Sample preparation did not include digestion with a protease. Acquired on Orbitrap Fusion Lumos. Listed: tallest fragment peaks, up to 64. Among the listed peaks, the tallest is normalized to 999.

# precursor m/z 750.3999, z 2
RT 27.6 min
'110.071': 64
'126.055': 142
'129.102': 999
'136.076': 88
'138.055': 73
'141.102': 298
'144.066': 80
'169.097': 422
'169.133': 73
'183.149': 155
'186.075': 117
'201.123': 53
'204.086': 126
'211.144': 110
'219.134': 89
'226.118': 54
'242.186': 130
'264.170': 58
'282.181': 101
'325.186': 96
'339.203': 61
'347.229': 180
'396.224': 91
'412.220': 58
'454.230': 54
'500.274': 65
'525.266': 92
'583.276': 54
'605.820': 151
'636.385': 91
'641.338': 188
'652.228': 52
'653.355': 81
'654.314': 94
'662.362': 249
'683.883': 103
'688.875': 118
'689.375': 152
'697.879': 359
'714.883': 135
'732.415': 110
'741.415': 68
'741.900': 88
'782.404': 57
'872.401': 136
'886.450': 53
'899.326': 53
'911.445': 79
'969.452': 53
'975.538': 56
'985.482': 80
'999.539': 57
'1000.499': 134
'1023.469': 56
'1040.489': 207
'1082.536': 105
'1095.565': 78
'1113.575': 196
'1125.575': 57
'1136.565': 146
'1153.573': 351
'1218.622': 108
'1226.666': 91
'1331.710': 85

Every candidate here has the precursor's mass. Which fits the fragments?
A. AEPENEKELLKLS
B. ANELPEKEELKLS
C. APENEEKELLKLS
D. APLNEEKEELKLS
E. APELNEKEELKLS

D - APLNEEKEELKLS. Per candidate, the matched b and y ions number 7 for A, 12 for B, 9 for C, 17 for D and 14 for E.

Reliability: very high
Marked peaks: y2 219.134, y3 347.229, y8 975.538, y10 1218.622, y11 1331.710, y12^2 714.883, b2 169.097, b3 282.181, b4 396.224, b5 525.266, b6 654.314, b7 782.404, b8 911.445, b9 1040.489, b10 1153.573, b11^2 641.338, b12^2 697.879, y2-H2O 201.123, b3-H2O 264.170, b9-NH3 1023.469, b12-H2O^2 688.875, a2 141.102, a10 1125.575, PL-CO internal 183.149, PL internal 211.144, LK internal 242.186, PLN internal 325.186, PLNE internal 454.230, KEEL internal 500.274, PLNEE internal 583.276, b12-H2O^2+i 689.375